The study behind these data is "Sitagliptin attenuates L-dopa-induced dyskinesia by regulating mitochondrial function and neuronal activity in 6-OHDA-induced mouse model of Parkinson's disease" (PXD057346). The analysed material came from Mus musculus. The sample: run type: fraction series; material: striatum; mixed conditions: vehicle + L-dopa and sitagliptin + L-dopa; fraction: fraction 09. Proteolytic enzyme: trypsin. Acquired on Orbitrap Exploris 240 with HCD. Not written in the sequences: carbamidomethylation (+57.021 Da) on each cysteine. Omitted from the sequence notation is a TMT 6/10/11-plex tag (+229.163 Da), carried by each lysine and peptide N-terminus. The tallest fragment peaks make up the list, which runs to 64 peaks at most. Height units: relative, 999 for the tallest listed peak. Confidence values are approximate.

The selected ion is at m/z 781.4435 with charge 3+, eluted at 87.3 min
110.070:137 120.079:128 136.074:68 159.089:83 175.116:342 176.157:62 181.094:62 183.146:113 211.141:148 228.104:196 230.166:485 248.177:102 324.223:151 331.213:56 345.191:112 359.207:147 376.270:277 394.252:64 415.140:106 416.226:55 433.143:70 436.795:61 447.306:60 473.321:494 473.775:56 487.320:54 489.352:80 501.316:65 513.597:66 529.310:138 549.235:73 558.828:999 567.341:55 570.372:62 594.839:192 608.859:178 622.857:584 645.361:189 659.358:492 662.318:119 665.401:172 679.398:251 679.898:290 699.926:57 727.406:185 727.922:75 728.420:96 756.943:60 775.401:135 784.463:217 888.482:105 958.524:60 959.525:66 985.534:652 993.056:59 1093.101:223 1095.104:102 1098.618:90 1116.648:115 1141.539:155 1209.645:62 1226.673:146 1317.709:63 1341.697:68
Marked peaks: y1 at 175.116, y4 at 549.235, y5 at 662.318, y6 at 775.401, y7 at 888.482, y8 at 985.534, y9 at 1098.618, y10 at 1226.673, y11 at 1341.697, b1 at 359.207, b3(2+) at 394.252, b5(2+) at 501.316, b6 at 1116.648, b6(2+) at 558.828, b7(2+) at 622.857, b8(2+) at 679.398, b9(2+) at 727.922, b10(2+) at 784.463, y3-17 at 433.143, y10-17 at 1209.645, a1 at 331.213, internal-LP-28 at 183.146, internal-LP at 211.141, internal-LPL at 324.223, intact tag at 230.166, b8(2+) iso1 at 679.898, b9(2+) iso1 at 728.420
Possible identities:
  EAKLTDQLPLIIVCDR, probability 99%
Calculated monoisotopic mass: 2341.3445 Da | Bond coverage: 11 of 15 | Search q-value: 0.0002 | Measured neutral mass: 2341.309 Da | Order taken from the database: A2-K3, L4-T5, V13-D15